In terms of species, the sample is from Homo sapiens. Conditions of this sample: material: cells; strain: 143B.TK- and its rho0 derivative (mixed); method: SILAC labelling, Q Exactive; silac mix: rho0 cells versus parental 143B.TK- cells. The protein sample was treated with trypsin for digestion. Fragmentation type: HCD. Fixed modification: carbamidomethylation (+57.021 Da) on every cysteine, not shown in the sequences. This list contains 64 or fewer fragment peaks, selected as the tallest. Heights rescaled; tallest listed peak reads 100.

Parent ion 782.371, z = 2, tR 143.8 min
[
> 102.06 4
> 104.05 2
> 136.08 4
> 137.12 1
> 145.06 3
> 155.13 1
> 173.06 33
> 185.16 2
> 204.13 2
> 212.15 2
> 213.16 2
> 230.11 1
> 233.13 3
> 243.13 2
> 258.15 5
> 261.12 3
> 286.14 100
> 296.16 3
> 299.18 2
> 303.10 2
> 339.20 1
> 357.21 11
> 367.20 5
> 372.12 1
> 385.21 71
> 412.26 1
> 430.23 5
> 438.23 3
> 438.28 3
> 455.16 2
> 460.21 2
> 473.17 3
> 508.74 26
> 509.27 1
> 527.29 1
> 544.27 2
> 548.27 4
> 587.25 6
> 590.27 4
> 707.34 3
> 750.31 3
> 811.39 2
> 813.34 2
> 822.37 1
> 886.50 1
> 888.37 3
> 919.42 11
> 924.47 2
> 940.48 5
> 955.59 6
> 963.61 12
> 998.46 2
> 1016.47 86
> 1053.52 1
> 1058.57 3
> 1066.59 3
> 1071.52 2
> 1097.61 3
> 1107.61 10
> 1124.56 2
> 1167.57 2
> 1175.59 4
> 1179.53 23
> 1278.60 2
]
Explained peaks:
- 102.06: imm(E)
- 136.08: imm(Y)
- 145.06: a1
- 173.06: b1
- 185.16: internal LV-CO
- 204.13: y2
- 213.16: internal LV
- 233.13: internal YP-CO
- 258.15: a2
- 261.12: internal YP
- 286.14: b2
- 357.21: a3
- 367.20: b3-H2O
- 385.21: b3
- 430.23: y4
- 460.21: y8^2
- 508.74: y9^2
- 544.27: y5
- 548.27: b4
- 587.25: internal PPDYN
- 590.27: y10^2
- 707.34: y6
- 822.37: y7
- 919.42: y8
- 998.46: y9-H2O
- 1016.47: y9
- 1179.53: y10
- 1278.60: y11
ID: (carb)-ELVYPPDYNPEGK
Chance of being right: 0.99
Modified residues: carbamylation on the N-terminus | Formula: C71H102N16O24 | Matched intensity: 81% | From protein: X-ray repair cross-complementing protein 6 (XRCC6, P12956) | Position in protein: 527-539 | Taxon: Homo sapiens | Observed mass: 1562.727 Da | Order not fixed by the main ion series: P10-E11, G12-K13